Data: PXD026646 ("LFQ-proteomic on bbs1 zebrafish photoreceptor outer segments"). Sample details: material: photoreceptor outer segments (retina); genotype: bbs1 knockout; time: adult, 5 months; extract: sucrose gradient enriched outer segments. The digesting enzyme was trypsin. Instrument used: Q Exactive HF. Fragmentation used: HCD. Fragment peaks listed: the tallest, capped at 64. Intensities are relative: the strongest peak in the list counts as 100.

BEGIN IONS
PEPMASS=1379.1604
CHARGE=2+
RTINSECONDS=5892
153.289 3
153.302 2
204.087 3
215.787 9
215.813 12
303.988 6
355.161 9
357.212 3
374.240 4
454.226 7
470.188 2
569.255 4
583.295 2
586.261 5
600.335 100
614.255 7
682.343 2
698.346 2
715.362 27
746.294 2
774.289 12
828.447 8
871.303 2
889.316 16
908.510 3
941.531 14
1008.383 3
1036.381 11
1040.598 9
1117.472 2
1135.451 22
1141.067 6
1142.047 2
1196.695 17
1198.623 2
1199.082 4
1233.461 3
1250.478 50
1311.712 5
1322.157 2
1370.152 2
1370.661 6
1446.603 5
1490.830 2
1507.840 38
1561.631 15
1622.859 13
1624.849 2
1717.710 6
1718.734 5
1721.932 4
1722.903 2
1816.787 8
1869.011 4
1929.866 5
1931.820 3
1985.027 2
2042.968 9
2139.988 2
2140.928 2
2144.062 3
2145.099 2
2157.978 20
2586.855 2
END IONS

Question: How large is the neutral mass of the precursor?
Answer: 2756.306 Da = 2 × (m/z − 1.00728).

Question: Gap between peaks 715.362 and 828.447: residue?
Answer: Difference 113.085, in line with leucine or isoleucine (L/I) (residue mass 113.084).

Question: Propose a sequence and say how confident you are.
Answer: DFVDHC[+57.0215]DFVDPVDGVVLIDPEQVK
P(correct): 99%
Next best: none found

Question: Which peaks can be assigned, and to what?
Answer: 355.161 PEQ internal | 357.212 y3-NH3 | 374.240 y3 | 454.226 PEQV internal | 470.188 DPEQ internal | 586.261 a5 | 600.335 y5 | 614.255 b5 | 715.362 y6 | 746.294 a6 | 774.289 b6 | 828.447 y7 | 871.303 b7-H2O | 889.316 b7 | 941.531 y8 | 1008.383 a8 | 1036.381 b8 | 1040.598 y9 | 1135.451 b9 | 1141.067 y20 2+ | 1196.695 y11 | 1250.478 b10 | 1311.712 y12 | 1370.152 precursor-H2O 2+ | 1370.661 precursor-H2O 2+ iso1 | 1446.603 b12 | 1507.840 y14 | 1561.631 b13 | 1622.859 y15 | 1717.710 b15 | 1721.932 y16 | 1816.787 b16 | 1869.011 y17 | 1929.866 b17 | 2042.968 b18 | 2139.988 b19-H2O | 2144.062 y19 | 2157.978 b19

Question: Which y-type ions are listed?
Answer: y3, y5, y6, y7, y8, y9, y11, y12, y14, y15, y16, y17, y19 and y20.